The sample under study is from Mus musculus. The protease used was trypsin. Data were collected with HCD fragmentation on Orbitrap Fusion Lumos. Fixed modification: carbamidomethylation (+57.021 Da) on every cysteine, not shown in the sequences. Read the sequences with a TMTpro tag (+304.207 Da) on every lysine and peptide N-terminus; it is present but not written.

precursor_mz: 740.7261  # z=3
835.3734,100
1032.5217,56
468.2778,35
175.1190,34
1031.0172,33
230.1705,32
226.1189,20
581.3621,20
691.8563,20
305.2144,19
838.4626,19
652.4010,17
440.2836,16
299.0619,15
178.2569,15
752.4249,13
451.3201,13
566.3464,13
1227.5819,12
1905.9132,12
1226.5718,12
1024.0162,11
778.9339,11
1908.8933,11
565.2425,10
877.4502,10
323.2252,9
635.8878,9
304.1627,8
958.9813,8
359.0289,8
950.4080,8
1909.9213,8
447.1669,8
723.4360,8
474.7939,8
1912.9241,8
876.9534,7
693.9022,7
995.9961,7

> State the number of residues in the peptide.
14 amino acid residues.

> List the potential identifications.
YLAADKDGNVTCER
How sure: high, 99%

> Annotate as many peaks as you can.
835.37 y7+
468.28 b1+
175.12 y1+
581.36 b2+
691.86 y9++
305.21 intact tag
838.46 b5+
652.40 b3+
440.28 a1+
778.93 b9++
565.24 y4+
877.45 y13++ M+1
635.89 b6++
304.16 y2+
950.41 y8+
447.17 y3-NH3+
723.44 b4+
876.95 y13++

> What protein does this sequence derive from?
Fascin (Fscn1, Q61553), residues 69 to 82.

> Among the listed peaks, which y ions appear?
y1, y2, y4, y7, y8, y9 and y13.